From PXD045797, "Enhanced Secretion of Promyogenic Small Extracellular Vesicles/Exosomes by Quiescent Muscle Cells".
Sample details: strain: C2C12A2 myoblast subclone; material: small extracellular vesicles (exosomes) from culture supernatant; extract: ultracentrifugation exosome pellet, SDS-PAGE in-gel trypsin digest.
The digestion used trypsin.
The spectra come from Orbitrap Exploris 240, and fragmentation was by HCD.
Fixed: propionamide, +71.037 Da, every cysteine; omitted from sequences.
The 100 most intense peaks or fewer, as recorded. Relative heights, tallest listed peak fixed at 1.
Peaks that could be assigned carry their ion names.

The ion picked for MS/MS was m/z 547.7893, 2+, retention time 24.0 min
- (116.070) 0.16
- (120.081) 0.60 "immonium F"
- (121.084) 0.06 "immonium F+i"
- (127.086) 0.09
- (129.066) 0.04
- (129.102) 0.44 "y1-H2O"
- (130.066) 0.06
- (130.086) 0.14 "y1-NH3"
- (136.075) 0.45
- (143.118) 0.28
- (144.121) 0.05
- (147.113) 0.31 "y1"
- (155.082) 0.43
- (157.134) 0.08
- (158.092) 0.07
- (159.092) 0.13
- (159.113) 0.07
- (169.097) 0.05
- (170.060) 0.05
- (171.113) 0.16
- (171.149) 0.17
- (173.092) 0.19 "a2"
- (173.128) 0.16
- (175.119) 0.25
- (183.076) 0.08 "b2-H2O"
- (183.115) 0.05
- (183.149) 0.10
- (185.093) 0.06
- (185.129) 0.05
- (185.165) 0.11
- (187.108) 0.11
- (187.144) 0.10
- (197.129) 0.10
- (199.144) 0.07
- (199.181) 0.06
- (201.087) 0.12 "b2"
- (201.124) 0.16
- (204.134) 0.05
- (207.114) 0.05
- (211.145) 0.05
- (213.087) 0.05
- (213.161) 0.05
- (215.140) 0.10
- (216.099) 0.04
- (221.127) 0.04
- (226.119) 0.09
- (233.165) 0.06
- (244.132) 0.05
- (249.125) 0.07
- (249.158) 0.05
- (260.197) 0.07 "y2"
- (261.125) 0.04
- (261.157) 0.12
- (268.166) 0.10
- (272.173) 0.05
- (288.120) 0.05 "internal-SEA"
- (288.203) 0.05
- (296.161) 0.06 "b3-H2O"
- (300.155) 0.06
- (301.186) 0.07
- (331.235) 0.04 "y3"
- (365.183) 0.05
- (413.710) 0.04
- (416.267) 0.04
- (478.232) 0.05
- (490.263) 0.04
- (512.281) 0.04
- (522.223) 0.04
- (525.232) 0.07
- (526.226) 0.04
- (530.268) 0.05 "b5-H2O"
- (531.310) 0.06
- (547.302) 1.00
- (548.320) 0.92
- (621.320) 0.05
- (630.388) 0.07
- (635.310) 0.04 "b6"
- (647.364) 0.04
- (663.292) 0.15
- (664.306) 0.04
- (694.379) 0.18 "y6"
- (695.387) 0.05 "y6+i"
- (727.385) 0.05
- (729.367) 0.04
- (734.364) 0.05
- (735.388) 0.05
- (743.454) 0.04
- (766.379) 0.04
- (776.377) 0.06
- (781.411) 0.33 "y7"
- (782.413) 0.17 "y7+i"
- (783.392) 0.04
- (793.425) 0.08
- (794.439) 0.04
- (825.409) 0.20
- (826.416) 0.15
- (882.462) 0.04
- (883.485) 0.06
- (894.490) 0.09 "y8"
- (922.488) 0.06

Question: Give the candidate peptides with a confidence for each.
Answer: {"EALSFSEAIK": "very high"}

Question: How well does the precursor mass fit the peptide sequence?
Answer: Taking 547.7900 as the calculated m/z, the error equals -1.4 ppm.

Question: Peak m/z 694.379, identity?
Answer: Ion: y6. m/z: 694.379. Corresponds to the last 6 residues (FSEAIK), charge 1+.

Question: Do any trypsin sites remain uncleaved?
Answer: No missed sites.

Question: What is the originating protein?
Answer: Microtubule-actin cross-linking factor 1, isoforms 1/2/3/4 (Macf1, Q9QXZ0), residues 2543 to 2552.